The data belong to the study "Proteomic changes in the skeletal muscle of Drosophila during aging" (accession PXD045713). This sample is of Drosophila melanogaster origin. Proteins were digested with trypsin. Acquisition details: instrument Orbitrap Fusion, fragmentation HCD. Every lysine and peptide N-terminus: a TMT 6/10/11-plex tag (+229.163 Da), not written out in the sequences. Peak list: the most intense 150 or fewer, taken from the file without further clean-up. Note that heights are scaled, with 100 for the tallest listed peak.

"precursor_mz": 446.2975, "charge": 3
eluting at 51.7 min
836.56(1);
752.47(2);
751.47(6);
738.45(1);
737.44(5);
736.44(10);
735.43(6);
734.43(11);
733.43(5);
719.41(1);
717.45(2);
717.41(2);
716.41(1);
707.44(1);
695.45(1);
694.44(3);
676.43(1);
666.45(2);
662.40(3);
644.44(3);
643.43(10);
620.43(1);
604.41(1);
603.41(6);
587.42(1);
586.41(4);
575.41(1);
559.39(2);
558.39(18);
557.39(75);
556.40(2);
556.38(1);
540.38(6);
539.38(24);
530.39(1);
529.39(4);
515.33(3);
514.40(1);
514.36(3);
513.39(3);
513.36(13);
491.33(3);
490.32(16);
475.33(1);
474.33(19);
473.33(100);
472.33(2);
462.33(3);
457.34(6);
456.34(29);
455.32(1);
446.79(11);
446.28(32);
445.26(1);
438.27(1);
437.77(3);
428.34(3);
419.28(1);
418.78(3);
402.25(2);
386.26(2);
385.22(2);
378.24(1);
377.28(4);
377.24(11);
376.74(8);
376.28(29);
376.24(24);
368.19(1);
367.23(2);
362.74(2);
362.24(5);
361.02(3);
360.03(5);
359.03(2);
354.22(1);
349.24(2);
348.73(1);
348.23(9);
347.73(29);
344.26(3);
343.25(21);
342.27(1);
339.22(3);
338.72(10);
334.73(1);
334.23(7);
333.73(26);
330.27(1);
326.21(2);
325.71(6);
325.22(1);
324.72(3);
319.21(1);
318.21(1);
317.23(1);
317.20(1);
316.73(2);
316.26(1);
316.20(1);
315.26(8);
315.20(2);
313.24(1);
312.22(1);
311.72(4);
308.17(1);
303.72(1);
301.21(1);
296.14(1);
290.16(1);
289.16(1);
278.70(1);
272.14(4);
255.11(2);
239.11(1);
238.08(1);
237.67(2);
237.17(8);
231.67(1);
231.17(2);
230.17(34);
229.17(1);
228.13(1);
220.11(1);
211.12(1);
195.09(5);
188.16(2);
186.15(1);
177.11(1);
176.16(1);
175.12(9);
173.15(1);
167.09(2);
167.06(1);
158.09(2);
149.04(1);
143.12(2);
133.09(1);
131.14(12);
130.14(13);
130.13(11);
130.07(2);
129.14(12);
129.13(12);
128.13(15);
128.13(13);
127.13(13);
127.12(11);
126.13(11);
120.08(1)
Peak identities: reporter (126.13) | reporter (127.12) | reporter (127.13) | reporter (128.13) | reporter (128.13) | reporter (129.13) | reporter (129.14) | reporter (130.13) | reporter (130.14) | reporter (131.14) | int. HG-CO (167.09) | int. HG (195.09) | int. TH-CO (211.12) | tag ion (230.17) | tag ion+i (231.17) | y2(2+) (237.17) | y2(2+)+i (237.67) | int. TH (239.11) | int. THG (296.14) | int. HGL (308.17) | a1 (315.26) | a1+i (316.26) | b4-H2O(2+) (338.72) | b4-H2O(2+)+i (339.22) | b1 (343.25) | b1+i (344.26) | b4(2+) (347.73) | b4(2+)+i (348.23) | b4(2+)+2i (348.73) | b5-H2O(2+) (367.23) | b5(2+) (376.24) | y1 (376.28) | b5(2+)+i (376.74) | y1+i (377.28) | a2 (428.34) | y2-H2O (455.32) | b2 (456.34) | b2+i (457.34) | y2 (473.33) | y2+i (474.33) | y2+2i (475.33) | a3 (529.39) | a3+i (530.39) | b3-H2O (539.38) | b3-H2O+i (540.38) | b3 (557.39) | b3+i (558.39) | b3+2i (559.39) | y3 (586.41) | y3+i (587.42) | y4 (643.43) | y4+i (644.44) | a4 (666.45) | b4-H2O (676.43) | b4 (694.44) | b4+i (695.45) | b5 (751.47) | b5+i (752.47)
Proposed peptide: IITHGLPK
Chance of being right: 0.99
Mods: only the fixed ones
Formula: C57[13C]8H111N13[15N]2O14
Explained intensity: 68%
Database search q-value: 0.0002
From protein: Cheerio, isoform O (cher, A0A0B4KHN1)
Organism: Drosophila melanogaster
Observed mass: 1335.871 Da